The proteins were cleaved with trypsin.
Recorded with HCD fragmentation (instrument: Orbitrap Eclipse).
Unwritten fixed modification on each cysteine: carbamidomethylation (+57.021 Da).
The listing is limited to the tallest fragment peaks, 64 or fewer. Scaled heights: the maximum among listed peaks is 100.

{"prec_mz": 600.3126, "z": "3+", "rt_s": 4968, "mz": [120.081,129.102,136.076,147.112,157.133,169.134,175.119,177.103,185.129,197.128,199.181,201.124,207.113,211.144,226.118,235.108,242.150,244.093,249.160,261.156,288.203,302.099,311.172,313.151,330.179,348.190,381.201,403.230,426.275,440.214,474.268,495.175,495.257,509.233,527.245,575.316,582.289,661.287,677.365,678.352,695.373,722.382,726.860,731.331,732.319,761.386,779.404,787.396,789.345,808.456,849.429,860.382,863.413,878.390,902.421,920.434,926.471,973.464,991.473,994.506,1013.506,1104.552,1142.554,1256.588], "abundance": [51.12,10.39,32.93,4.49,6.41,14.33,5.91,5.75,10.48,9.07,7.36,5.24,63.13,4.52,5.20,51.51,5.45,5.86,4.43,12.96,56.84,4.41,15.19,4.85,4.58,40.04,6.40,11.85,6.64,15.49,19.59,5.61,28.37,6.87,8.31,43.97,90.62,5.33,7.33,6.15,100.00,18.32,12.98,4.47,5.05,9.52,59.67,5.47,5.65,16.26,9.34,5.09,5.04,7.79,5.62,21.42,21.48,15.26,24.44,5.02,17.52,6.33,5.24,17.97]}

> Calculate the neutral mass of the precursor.
1797.916 Da, which is the difference m/z − 1.00728 multiplied by 3.

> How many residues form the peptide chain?
16 residues in total.

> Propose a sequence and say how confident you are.
LALQTYDDAILSFSNK
Est. probability: 0.99

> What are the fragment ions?
mz,ion
120.08,immonium F
129.10,y1-H2O
136.08,immonium Y
147.11,y1
157.13,a2
185.13,b2
201.12,internal-LS
207.11,internal-SF-CO
235.11,internal-SF
242.15,internal-LQ
261.16,y2
302.10,internal-DDA
330.18,y3-H2O
348.19,y3
426.28,b4
495.18,internal-TYDD
495.26,y4
582.29,y5
677.37,y6-H2O
678.35,y6-NH3
695.37,y6
787.40,b7-H2O
808.46,y7
902.42,b8-H2O
920.43,b8
973.46,b9-H2O
991.47,b9
1104.55,b10